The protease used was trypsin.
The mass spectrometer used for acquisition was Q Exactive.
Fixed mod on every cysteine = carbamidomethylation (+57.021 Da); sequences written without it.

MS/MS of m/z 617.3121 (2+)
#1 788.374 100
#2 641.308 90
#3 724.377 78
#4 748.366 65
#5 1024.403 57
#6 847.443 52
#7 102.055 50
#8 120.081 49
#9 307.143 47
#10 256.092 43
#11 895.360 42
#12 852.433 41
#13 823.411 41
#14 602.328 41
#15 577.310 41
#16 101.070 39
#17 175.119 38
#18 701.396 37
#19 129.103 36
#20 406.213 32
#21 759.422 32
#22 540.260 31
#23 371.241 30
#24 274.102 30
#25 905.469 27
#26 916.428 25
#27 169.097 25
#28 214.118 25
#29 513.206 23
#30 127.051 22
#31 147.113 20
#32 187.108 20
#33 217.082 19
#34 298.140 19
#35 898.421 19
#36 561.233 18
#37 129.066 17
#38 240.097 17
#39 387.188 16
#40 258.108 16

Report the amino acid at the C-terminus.
The residue is lysine (K).

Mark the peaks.
147.113 y1 +K
307.143 y2 +C
406.213 y3 +V
748.366 y6 +NDI
847.443 y7 +V
274.102 b3 +GSE
387.188 b4 +L
129.103 y1-H2O
127.051 b2-H2O
256.092 b3-H2O
102.055 Imm-E

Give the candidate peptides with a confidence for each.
{"GSELVNDIVCK": 0.99}

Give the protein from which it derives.
Phosphoglycerate kinase (B5RJA1), residues 295 to 305; number of other genes with the same peptide: 1.